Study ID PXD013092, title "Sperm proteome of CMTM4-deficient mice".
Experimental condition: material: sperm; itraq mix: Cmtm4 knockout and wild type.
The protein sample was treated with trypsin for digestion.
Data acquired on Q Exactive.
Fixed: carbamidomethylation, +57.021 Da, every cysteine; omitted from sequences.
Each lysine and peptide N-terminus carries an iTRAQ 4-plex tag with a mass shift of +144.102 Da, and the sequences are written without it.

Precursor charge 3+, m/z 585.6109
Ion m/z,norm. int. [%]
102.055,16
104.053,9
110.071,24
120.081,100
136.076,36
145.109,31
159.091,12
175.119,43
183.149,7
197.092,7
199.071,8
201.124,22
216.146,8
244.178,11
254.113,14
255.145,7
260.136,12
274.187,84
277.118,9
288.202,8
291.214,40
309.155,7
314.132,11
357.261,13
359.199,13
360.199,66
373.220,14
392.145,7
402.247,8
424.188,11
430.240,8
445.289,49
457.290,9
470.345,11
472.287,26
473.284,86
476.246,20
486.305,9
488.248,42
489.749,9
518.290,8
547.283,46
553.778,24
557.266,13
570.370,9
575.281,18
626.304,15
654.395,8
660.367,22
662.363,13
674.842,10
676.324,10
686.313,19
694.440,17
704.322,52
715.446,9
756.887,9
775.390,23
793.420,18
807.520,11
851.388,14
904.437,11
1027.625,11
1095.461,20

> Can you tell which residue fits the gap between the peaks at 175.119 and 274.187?
Gap: 99.068 | Match: valine (V) | Residue mass: 99.068

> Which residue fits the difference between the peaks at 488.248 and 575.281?
For a gap of 87.033, the match is serine (S), with residue mass 87.032.

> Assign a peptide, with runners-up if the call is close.
DLDSEFEDLASDVR (very strong)

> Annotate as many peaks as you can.
y1 = 175.12, y2 = 274.19, y4 = 476.25, y5 = 547.28, y6 = 660.37, y7 = 775.39, y8 = 904.44, b1 = 260.14, b2 = 373.22, b3 = 488.25, b4 = 575.28, b5 = 704.32, b6 = 851.39, b8 = 1095.46, b4-H2O = 557.27, b5-H2O = 686.31, a5 = 676.32, internal EF = 277.12, internal FED = 392.15, Imm-E = 102.06, Imm-F = 120.08, tag ion = 145.11

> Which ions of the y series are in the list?
y1, y2, y4, y5, y6, y7 and y8.

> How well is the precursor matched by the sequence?
The error is -1.1 ppm relative to the theoretical m/z of 585.6116.

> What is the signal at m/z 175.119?
Peak m/z 175.119 -> y1: the last residue (R), charge 1+.

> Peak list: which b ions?
b1, b2, b3, b4, b5, b6 and b8.